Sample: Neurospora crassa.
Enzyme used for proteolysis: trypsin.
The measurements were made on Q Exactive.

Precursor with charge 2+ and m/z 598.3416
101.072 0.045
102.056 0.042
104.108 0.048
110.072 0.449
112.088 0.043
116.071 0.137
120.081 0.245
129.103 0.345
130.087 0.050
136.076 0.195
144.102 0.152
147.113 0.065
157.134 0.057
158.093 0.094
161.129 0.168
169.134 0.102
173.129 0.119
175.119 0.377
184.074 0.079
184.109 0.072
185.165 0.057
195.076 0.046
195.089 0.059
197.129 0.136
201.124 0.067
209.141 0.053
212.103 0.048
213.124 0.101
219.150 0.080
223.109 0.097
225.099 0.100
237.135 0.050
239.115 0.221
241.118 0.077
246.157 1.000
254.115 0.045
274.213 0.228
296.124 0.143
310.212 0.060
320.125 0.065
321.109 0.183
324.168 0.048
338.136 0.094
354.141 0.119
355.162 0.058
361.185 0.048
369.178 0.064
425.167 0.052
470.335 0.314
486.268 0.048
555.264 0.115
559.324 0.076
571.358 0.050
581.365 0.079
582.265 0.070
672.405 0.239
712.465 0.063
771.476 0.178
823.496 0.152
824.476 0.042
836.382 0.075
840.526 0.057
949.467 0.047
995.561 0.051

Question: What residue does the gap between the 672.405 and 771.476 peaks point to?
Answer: A gap of 99.071 fits valine (V), residue mass 99.068.

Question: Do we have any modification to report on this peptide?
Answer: No modifications to list.

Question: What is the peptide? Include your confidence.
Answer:
1. SLSHVLAAIER: high, 99%

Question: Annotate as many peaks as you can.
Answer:
110.072  immonium H
175.119  y1
672.405  y6
771.476  y7
173.129  a2
158.093  y1-NH3
559.324  y5
201.124  b2
995.561  y9
324.168  int(SHV)
112.088  immonium R-NH3
102.056  immonium E

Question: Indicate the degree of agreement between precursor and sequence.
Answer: Error -2.9 ppm vs. calculated m/z 598.3433.

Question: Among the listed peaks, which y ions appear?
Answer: y1, y5, y6, y7 and y9.

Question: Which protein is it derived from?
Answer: Cap binding protein (NCU04187, Q1K7E2), residues 599 to 609.

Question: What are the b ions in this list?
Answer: b2.